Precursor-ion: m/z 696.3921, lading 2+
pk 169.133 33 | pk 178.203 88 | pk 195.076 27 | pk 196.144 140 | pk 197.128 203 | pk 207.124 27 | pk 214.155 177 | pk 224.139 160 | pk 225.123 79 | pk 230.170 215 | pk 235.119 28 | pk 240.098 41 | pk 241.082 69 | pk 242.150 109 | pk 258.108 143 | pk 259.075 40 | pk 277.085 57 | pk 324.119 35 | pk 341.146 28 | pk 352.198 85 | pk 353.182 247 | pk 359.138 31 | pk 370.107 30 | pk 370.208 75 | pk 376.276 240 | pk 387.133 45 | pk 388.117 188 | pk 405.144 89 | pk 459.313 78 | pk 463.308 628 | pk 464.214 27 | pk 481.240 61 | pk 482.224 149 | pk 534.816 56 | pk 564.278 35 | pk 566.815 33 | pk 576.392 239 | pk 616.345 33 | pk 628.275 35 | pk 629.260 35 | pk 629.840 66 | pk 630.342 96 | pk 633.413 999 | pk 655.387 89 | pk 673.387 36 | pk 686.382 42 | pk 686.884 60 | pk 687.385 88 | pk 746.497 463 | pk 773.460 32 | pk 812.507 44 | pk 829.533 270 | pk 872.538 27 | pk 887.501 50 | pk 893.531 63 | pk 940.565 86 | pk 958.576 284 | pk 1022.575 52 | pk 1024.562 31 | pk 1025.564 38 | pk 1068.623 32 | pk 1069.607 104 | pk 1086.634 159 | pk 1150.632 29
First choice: QLQEM(+15.99)LGLSK(+229.16) (99%)
Elemental formula: C57[13C]4H107N14[15N]O19S; Share of listed intensity explained: 73%; Cleavages seen: 8 of 9; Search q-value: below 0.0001; Protein: Protein transport protein Sec23A (Sec23a, Q01405); Organism: Mus musculus; Measured neutral mass: 1390.770 Da
What each peak is: a2 214.155 | b2-H2O 224.139 | b2-NH3 225.123 | intact tag 230.170 | internal-QE-H2O 240.098 | b2 242.150 | internal-QE 258.108 | internal-EM(+15.99)-H2O 259.075 | internal-EM(+15.99) 277.085 | b3-H2O 352.198 | b3-NH3 353.182 | b3 370.208 | y1 376.276 | internal-QEM(+15.99)-H2O 387.133 | internal-QEM(+15.99) 405.144 | y2 463.308 | b4-H2O 481.240 | b4-NH3 482.224 | y8-H2O++ 566.815 | y3 576.392 | b5-H2O 628.275 | b5-NH3 629.260 | y4 633.413 | prec-H2O++ 687.385 | y5 746.497 | y6-CH4SO 829.533 | y6 893.531 | y7-CH4SO 958.576 | y7 1022.575 | y8-CH4SO 1086.634 | y8 1150.632

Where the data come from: The origin of the sample is Mus musculus. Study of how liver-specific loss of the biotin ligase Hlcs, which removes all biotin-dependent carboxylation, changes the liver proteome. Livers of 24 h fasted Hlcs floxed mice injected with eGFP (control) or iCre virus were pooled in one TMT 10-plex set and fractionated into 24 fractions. Experimental condition: run type: fraction series; material: liver; genotype: Hlcs floxed; time: 24 h fasted; tmt mix: eGFP-injected control and iCre-injected Hlcs liver knockout; fraction: 15. The digesting enzyme was trypsin. Precursors were fragmented using HCD; instrument: Orbitrap Fusion Lumos.